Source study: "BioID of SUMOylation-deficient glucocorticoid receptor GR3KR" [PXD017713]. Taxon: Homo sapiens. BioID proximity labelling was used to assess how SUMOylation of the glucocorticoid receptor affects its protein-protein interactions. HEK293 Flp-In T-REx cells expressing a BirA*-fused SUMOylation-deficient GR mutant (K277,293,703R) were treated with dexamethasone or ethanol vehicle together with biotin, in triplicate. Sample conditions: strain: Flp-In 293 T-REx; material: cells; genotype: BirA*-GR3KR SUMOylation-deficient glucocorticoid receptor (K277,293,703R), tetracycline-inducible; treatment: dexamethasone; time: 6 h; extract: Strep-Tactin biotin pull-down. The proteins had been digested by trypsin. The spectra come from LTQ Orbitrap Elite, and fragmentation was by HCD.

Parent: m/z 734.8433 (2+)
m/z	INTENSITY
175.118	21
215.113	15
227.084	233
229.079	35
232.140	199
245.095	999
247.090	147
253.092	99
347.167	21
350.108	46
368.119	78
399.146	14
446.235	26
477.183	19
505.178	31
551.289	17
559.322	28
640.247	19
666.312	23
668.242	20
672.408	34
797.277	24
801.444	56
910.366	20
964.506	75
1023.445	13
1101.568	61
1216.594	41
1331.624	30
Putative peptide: HDDHYELIVDGR
Confidence: 99%
Molecular formula: C63H93N19O22; Theoretical neutral mass: 1467.6743 Da; Matched intensity: 42%; Protein: Transcriptional regulator Kaiso (ZBTB33, Q86T24); Location: 480-491; Species: Homo sapiens; Measured neutral mass: 1467.672 Da
Fragment matches: {"y1+": 175.118, "y2-NH3+": 215.113, "y2+": 232.140, "b2+": 253.092, "y3+": 347.167, "b3-H2O+": 350.108, "b3+": 368.119, "b6++": 399.146, "y4+": 446.235, "a4+": 477.183, "b4+": 505.178, "y9++": 551.289, "y5+": 559.322, "a5+": 640.247, "y11++": 666.312, "b5+": 668.242, "y6+": 672.408, "b6+": 797.277, "y7+": 801.444, "b7+": 910.366, "y8+": 964.506, "b8+": 1023.445, "y9+": 1101.568, "y10+": 1216.594, "y11+": 1331.624}